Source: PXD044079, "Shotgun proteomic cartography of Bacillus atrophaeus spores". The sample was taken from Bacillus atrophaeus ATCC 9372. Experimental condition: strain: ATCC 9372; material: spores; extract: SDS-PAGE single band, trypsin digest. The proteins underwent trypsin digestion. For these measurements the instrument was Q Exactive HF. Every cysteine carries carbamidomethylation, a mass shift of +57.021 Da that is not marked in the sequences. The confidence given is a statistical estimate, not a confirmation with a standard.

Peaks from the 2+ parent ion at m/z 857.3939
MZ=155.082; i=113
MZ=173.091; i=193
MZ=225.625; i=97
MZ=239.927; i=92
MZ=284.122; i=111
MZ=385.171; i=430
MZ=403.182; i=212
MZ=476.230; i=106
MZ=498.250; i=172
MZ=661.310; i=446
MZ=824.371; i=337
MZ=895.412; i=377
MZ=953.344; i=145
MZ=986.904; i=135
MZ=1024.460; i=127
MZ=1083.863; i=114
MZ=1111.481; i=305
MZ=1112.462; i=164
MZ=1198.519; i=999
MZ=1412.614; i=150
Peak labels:
476.230 y4
661.310 y6
824.371 y7
895.412 y8
1024.460 y9
1111.481 y10
1198.519 y11
173.091 b2
403.182 b4
155.082 b2-18
284.122 b3-18
385.171 b4-18
498.250 b5-18
Ranking:
- ATETISSEAYGQDDVK	firm, 99%
Modified residues: none
Error: -0.5 ppm
Bonds covered: 9 of 15
Taxon: Bacillus atrophaeus
Order taken from the database: A1-T2, E3-T4, G11-Q12, D13-K16